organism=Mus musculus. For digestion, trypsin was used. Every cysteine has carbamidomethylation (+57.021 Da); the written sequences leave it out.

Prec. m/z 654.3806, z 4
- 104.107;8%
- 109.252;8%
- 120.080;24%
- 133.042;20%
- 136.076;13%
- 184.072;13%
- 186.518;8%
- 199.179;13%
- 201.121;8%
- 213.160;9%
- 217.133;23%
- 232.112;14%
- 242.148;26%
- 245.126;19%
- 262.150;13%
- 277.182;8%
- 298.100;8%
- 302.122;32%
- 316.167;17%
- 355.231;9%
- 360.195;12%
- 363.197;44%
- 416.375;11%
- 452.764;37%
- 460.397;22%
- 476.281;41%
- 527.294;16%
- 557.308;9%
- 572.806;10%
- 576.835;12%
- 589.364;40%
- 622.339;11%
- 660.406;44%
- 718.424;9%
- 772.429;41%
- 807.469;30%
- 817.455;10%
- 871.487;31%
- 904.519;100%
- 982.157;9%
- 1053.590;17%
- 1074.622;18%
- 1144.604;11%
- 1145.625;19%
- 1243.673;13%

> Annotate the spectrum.
262.150 = y2, 363.197 = y3, 476.281 = y4, 589.364 = y5, 660.406 = y6, 807.469 = y7, 904.519 = y8, 452.764 = y8^2, 1074.622 = y10, 871.487 = b8, 1144.604 = b10, 1243.673 = b11, 245.126 = y2-NH3, 213.160 = internal-VI, 242.148 = internal-LAG, 316.167 = internal-PFA, 355.231 = internal-LLAG, 120.080 = imm. F, 133.042 = imm. C(cam), 136.076 = imm. Y

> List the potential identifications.
LPYVALDVICVLLAGLPFAILTSR
Conf.: 99%

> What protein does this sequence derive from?
Phospholipid phosphatase 1 (Plpp1, Q61469), residues 7 to 30.

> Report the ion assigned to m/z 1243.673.
m/z 1243.673 is labelled b11, which refers to the first 11 residues (LPYVALDVICV), charge 1+.